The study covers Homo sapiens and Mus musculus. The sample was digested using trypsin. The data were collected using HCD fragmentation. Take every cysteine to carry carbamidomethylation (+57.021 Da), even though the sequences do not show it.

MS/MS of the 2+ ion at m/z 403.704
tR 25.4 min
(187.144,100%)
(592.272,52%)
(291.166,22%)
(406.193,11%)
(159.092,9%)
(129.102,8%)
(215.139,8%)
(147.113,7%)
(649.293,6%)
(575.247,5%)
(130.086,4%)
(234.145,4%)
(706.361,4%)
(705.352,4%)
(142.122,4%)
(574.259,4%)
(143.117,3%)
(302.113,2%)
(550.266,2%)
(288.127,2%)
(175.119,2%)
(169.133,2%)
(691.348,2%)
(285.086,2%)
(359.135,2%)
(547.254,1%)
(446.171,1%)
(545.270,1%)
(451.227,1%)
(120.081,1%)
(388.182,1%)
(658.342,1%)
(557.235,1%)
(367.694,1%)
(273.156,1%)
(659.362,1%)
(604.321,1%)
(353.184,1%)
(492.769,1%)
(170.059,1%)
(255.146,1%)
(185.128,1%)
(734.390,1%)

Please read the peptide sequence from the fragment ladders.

The 2+ precursor at m/z 403.704 corresponds to a neutral mass of 805.393 Da.

In the y series, reading runs from the C-terminus and begins at water plus a proton (19.018):
y1 147.113: +128.095 = K
y2 234.145: +87.032 = S
y3 291.166: +57.021 = G
y4 406.193: +115.027 = D
y5 592.272: +186.079 = W
y6 705.352: +113.080 = L/I
From the end of the y ladder to the whole peptide (MH+): 101.05 = T

Answer: the peptide is TIWDGSK, with calculated mass 805.397 Da. Telling L from I takes more than these masses.

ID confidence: confident, 99%
Marked peaks: {"147.113": "y1 +K", "234.145": "y2 +S", "291.166": "y3 +G", "406.193": "y4 +D", "592.272": "y5 +W", "705.352": "y6 +I", "353.184": "y6 2+", "215.139": "b2 +TI", "129.102": "y1-H2O", "130.086": "y1-NH3", "273.156": "y3-H2O", "388.182": "y4-H2O", "574.259": "y5-H2O", "575.247": "y5-NH3", "288.127": "y5-NH3 2+", "187.144": "a2", "302.113": "internal-WD", "359.135": "internal-WDG", "159.092": "Imm-W"}